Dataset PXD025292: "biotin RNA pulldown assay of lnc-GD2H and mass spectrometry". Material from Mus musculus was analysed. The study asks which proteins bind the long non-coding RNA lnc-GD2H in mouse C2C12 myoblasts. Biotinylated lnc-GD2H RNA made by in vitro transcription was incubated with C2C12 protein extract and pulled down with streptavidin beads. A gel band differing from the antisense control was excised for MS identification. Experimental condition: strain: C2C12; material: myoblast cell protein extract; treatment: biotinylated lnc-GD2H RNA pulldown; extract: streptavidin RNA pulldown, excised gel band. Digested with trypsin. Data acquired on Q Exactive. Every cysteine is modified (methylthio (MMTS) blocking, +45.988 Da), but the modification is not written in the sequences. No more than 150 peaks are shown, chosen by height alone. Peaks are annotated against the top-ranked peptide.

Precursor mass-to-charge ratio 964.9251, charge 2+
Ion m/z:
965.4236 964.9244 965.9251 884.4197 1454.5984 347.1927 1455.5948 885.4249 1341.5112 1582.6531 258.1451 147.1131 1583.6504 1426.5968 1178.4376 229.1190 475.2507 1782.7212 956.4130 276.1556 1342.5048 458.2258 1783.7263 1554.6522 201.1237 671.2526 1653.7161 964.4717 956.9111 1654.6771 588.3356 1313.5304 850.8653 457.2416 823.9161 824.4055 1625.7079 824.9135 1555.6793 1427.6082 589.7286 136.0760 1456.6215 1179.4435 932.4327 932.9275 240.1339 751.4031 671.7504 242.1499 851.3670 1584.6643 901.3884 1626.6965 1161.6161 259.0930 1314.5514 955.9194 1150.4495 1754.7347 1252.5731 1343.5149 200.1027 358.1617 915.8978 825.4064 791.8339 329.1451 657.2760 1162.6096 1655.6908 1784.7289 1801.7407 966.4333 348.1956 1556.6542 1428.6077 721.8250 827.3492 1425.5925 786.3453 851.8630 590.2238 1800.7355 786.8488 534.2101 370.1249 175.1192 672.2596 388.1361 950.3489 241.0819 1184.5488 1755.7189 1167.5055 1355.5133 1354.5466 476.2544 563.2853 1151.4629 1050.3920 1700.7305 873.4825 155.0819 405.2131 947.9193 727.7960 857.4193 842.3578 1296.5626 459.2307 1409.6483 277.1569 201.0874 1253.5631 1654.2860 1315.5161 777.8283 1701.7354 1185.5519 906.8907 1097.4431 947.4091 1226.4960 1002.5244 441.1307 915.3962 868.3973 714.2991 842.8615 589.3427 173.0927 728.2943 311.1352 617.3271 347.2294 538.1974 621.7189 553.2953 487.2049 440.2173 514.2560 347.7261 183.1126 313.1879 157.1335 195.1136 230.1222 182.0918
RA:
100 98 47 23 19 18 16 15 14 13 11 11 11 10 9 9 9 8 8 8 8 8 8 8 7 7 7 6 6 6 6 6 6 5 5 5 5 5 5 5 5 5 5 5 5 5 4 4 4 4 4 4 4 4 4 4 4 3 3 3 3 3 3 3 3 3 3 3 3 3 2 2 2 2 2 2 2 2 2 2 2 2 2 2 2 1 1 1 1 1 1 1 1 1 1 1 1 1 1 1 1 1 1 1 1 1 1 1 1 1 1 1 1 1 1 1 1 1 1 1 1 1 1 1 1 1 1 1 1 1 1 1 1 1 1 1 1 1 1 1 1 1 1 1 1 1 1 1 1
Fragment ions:
ion	m/z
y1+ +K	147.1131
y2+ +E	276.1556
y3+ +A	347.1927
y4+ +Q	475.2507
y5+ +L	588.3356
y6+ +Y	751.4031
y9+ +RCQ	1184.5488
y11++ +EE	721.8250
y12++ +E	786.3453
y13+ +E	1700.7305
y13++	850.8653
y14++ +E	915.3962
b2+ +VE	229.1190
b3+ +E	358.1617
b4+ +E	487.2049
b7+ +EER	901.3884
b8+ +C	1050.3920
b9+ +Q	1178.4376
b9++	589.7286
b10+ +Y	1341.5112
b10++	671.2526
b11+ +L	1454.5984
b11++	727.7960
b12+ +Q	1582.6531
b12++	791.8339
b13++ +A	827.3492
b14+ +E	1782.7212
y2-H2O+	258.1451
y4-H2O+	457.2416
y4-NH3+	458.2258
y10-NH3+	1296.5626
y12-NH3+	1554.6522
y12-NH3++	777.8283
y13-NH3++	842.3578
a2+	201.1237
a9+	1150.4495
a11+	1426.5968
a14+	1754.7347
precursor-H2O++	955.9194
precursor-NH3++	956.4130
precursor++	964.9244
int AE-CO	173.0927
int QA	200.1027
int AE	201.0874
int EE-H2O	241.0819
int LQ	242.1499
int EE	259.0930
int YL	277.1569
int QAE-H2O	311.1352
int LQA	313.1879
int QAE	329.1451
int EEE-H2O	370.1249
int EEE	388.1361
int QYL	405.2131
int YLQA	476.2544
imm Y	136.0760
b2+ M+1	230.1222
y3+ M+1	348.1956
y4-NH3+ M+1	459.2307
y5+ M+1	589.3427
b10++ M+1	671.7504
b11++ M+1	728.2943
y12++ M+1	786.8488
y13-NH3++ M+1	842.8615
y13++ M+1	851.3670
y13++ M+2	851.8630
precursor-NH3++ M+1	956.9111
precursor++ M+1	965.4236
precursor++ M+2	965.9251
precursor++ M+3	966.4333
a9+ M+1	1151.4629
b9+ M+1	1179.4435
y9+ M+1	1185.5519
b10+ M+1	1342.5048
b10+ M+2	1343.5149
a11+ M+1	1427.6082
a11+ M+2	1428.6077
b11+ M+1	1455.5948
b12+ M+1	1583.6504
b12+ M+2	1584.6643
y13+ M+1	1701.7354
b14+ M+1	1783.7263
b14+ M+2	1784.7289
Proposed peptide: VEEEEERCQYLQAEK
Assignment confidence: confident, 99%
Other candidates: none close
Theoretical neutral mass: 1927.8292 Da | Explained intensity: 77% | Cleavages seen: 13 of 14 | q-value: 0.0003 | Protein match: Myosin-9 (Myh9, Q8VDD5) | Location: 924-938 | Species: Mus musculus | Precursor neutral mass: 1927.836 Da | Residues whose order the peaks leave open: none